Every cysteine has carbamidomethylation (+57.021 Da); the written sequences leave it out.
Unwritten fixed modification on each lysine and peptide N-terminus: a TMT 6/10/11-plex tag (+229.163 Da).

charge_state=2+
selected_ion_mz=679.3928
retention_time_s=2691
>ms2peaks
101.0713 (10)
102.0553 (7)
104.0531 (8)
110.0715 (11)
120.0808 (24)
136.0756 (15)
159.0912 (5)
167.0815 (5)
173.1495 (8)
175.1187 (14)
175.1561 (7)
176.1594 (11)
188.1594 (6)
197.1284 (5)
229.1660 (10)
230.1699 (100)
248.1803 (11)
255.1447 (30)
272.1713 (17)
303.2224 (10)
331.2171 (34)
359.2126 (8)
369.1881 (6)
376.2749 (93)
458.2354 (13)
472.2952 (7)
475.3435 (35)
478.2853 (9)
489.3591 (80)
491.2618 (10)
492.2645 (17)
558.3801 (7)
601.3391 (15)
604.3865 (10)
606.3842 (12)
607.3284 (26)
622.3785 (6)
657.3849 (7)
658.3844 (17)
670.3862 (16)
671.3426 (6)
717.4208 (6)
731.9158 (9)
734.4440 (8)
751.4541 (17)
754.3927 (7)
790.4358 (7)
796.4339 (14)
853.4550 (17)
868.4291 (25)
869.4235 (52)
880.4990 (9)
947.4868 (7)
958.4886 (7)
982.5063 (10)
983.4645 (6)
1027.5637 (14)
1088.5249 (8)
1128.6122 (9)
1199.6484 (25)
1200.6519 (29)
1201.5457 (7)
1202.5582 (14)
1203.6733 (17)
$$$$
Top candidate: TFEFDIK (almost certain)
Molecular formula: C59[13C]8H102N10[15N]2O17
Calculated monoisotopic mass: 1356.7695 Da
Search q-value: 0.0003
Protein match: Restriction endonuclease subunit R (E8L03_10900, A0ABX6NGR6)
Protein positions: 606-612
Precursor neutral mass: 1356.771 Da
Peak annotations:
* 376.2749 = y1
* 489.3591 = y2
* 604.3865 = y3
* 751.4541 = y4
* 880.4990 = y5
* 1027.5637 = y6
* 331.2171 = b1
* 478.2853 = b2
* 607.3284 = b3
* 754.3927 = b4
* 869.4235 = b5
* 982.5063 = b6
* 303.2224 = a1
* 670.3862 = parent-18^2
* 102.0553 = immonium E
* 120.0808 = immonium F
* 230.1699 = whole tag

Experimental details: Derived from Oceanidesulfovibrio marinus. Cells lysed by sonication in 8 M urea; reduced, alkylated, trypsin digested; TMT labelled, pooled; high-pH reverse-phase fractionation; nanoLC-MS/MS on Q Exactive Plus, NSI positive mode, data-dependent acquisition. Recorded for this sample: run type: fraction series; strain: CS1; material: cells. Proteins were subjected to digestion with trypsin. Instrument and fragmentation method: Q Exactive Plus, HCD.